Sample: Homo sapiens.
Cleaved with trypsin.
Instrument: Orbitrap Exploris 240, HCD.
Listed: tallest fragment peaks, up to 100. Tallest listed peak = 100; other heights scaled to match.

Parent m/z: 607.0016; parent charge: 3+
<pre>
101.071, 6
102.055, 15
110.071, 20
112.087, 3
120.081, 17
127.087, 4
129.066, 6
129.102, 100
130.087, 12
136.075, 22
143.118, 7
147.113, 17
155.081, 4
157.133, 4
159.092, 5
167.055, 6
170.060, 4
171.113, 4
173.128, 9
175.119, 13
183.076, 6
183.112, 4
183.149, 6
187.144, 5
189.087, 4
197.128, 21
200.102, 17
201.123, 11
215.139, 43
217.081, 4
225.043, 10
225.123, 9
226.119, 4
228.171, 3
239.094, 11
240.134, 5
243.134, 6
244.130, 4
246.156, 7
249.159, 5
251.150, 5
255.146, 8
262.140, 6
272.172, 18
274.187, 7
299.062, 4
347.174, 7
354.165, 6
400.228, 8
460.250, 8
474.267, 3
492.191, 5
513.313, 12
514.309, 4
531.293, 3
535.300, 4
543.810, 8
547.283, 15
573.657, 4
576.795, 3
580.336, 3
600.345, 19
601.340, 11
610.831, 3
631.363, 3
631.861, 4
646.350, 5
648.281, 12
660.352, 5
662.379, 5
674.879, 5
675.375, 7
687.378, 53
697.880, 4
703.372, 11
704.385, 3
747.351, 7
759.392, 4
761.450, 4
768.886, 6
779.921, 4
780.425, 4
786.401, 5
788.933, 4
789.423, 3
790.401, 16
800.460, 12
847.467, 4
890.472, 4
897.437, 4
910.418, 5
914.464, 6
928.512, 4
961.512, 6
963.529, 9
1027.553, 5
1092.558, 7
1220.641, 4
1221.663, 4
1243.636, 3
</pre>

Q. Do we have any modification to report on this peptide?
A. Nope.

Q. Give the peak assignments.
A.
175.119	y1 +R
272.172	y2 +P
400.228	y3 +Q
513.313	y4 +L
600.345	y5 +S
687.378	y6 +S
800.460	y7 +L
963.529	y8 +Y
1092.558	y9 +E
1220.641	y10 +K
610.831	y10++
674.879	y11++ +K
788.933	y13++ +EV
243.134	b2 +EI
255.146	y2-NH3
779.921	y13-H2O++
780.425	y13-NH3++
225.123	b2-H2O
354.165	b3-H2O
102.055	a1
215.139	a2
101.071	immonium Q
112.087	immonium R-NH3
136.075	immonium Y
675.375	y11++ isotope

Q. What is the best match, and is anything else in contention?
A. EIEVKKEYLSSLQPR
Assignment confidence: high, 99%

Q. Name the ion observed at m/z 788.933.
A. The peak at m/z 788.933 is assigned to y13++, which represents the last 13 residues (EVKKEYLSSLQPR), charge 2+.